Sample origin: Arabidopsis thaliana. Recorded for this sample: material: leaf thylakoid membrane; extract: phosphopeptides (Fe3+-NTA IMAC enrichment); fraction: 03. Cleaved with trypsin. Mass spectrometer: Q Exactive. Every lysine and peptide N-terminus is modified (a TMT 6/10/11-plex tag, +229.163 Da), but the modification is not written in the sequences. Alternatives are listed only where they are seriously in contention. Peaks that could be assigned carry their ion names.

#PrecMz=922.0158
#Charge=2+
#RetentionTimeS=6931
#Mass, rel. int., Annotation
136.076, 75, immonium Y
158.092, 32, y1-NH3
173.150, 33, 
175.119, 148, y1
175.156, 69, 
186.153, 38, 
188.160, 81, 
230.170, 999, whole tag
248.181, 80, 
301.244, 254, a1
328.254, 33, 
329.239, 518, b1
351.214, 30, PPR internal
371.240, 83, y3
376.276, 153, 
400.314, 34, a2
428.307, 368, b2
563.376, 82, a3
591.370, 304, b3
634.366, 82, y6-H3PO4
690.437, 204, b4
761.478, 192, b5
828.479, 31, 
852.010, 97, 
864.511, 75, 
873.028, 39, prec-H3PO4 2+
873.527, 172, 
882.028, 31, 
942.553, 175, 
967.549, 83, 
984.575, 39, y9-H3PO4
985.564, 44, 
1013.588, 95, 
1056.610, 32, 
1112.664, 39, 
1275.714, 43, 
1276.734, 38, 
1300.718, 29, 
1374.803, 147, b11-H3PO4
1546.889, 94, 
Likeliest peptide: VVYVAPPRPPS[Phospho]PVR
Probability: 99%
PTMs: phosphorylation on S11
Chemical formula: C80[13C]4H137N21[15N]O22P
Calculated mass: 1842.0120 Da
Intensity explained: 70%
Bonds covered: 7 of 13
From protein: Vesicle-associated protein 1-2 (PVA12, Q9SHC8)
Location: 122-135
Residues the ladder does not order: P6-S11, P12-V13